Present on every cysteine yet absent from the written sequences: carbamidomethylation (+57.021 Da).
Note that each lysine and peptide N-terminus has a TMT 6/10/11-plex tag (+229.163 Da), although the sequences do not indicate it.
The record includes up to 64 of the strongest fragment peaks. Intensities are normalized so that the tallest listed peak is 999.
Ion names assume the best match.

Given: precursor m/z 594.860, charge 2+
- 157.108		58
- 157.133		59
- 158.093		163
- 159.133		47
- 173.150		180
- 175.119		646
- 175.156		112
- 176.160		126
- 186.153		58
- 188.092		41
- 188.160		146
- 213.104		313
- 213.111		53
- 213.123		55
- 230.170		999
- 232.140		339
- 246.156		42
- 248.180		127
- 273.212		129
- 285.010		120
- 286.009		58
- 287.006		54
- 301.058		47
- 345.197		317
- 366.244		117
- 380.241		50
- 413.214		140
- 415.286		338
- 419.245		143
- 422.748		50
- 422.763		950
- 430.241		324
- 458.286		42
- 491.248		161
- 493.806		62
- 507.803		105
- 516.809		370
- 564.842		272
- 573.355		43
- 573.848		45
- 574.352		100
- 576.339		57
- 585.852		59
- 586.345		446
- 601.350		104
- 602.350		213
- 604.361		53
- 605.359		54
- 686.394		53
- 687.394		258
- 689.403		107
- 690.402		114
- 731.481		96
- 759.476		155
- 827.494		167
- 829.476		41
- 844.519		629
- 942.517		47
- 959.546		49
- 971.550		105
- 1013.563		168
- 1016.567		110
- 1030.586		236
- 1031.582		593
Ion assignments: 157.108 y1-H2O | 158.093 y1-NH3 | 175.119 y1 | 230.170 tag ion | 246.156 y2 | 345.197 b1 | 413.214 y4-NH3 | 422.763 y6++ | 430.241 y4 | 507.803 b6++ | 585.852 parent-H2O++ | 586.345 parent-NH3++ | 731.481 a3 | 759.476 b3 | 827.494 y6-NH3 | 844.519 y6
Assignment: DGKPSAR
Probability correct: 75%

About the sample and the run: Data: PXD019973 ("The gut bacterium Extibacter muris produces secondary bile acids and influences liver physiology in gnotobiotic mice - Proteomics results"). Biological source: Mus musculus. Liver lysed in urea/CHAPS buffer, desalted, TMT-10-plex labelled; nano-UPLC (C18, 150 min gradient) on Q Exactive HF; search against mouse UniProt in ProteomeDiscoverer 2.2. Experimental condition: material: liver. Protease for the digest: trypsin. The data come from Q Exactive HF.